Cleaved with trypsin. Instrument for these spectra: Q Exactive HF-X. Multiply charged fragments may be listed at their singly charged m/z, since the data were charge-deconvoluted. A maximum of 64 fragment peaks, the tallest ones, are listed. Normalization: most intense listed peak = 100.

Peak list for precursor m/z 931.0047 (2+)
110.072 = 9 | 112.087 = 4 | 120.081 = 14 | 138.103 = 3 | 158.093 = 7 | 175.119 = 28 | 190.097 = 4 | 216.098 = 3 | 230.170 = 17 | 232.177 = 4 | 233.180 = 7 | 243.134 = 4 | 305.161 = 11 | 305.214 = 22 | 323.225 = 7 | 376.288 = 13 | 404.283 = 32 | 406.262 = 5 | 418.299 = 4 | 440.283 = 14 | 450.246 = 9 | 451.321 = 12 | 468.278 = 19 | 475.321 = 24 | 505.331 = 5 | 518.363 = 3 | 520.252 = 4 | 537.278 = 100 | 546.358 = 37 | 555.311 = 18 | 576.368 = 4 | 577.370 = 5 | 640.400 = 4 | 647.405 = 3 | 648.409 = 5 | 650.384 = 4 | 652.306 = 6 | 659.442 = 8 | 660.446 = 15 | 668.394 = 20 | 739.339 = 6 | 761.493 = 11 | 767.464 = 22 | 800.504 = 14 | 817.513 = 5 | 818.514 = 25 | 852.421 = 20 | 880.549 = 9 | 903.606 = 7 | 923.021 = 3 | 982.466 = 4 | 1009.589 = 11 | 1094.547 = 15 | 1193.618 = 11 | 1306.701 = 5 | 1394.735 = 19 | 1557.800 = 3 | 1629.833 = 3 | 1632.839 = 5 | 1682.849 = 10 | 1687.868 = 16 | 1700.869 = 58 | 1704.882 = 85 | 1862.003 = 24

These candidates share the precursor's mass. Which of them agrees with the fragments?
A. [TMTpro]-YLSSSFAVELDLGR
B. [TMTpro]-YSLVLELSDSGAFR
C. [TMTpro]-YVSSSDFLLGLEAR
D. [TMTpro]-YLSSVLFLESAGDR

It's B: [TMTpro]-YSLVLELSDSGAFR. Matched b and y ions per candidate: 4 for A, 15 for B, 2 for C and 4 for D.

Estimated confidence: secure, 99%
Assignments: Imm-R-NH3 112.087; Imm-F 120.081; y1-NH3 158.093; y1 175.119; int(SGA) 216.098; y2-NH3 305.161; whole tag 305.214; a1 440.283; y4 450.246; b1 468.278; y5-NH3 520.252; y5 537.278; b2 555.311; a3 640.400; b3-H2O 650.384; y6 652.306; b3 668.394; y7 739.339; b4 767.464; y8 852.421; b5 880.549; b6 1009.589; y10 1094.547; y11 1193.618; y12 1306.701